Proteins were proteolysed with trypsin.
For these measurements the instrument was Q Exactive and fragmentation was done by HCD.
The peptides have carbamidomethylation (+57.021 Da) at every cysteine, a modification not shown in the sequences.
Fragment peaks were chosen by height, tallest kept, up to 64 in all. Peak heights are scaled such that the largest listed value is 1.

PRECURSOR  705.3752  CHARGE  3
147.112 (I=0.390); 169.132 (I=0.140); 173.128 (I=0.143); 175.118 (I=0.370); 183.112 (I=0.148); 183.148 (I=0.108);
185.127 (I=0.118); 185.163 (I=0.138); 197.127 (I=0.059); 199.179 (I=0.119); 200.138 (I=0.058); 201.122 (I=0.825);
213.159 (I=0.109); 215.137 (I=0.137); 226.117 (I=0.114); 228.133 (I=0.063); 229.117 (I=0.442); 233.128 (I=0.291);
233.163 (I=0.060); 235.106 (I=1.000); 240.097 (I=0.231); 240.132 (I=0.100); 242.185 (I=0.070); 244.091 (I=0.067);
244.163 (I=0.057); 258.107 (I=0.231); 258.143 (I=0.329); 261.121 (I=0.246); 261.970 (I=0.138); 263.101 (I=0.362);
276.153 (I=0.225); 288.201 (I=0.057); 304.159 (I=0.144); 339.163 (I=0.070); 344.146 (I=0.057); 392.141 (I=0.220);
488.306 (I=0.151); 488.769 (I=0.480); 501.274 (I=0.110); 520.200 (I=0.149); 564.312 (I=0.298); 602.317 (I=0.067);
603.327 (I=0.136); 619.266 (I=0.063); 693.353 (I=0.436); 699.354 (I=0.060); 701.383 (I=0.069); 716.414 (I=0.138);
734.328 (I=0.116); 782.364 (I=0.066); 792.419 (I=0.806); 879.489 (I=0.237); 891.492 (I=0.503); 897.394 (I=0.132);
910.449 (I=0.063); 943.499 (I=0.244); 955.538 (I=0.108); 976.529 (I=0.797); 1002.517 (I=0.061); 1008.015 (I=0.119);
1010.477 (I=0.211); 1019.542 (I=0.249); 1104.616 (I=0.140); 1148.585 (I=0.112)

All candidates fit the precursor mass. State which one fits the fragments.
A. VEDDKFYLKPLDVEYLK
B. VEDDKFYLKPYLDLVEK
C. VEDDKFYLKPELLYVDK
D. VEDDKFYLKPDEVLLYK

VEDDKFYLKPYLDLVEK, candidate B. The b and y ions that match come to 12 for A, 16 for B, 12 for C and 12 for D.

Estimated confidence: very high, 99%
Ions assigned: 147.112 (y1), 201.122 (a2), 229.117 (b2), 258.143 (y2-H2O), 276.153 (y2), 344.146 (b3), 488.306 (y4), 488.769 (y8^2+), 602.317 (internal-PYLDL), 603.327 (y5), 701.383 (internal-PYLDLV), 716.414 (y6), 734.328 (b6), 879.489 (y7), 897.394 (b7), 943.499 (y15^2+), 976.529 (y8), 1008.015 (y16^2+), 1010.477 (b8), 1104.616 (y9)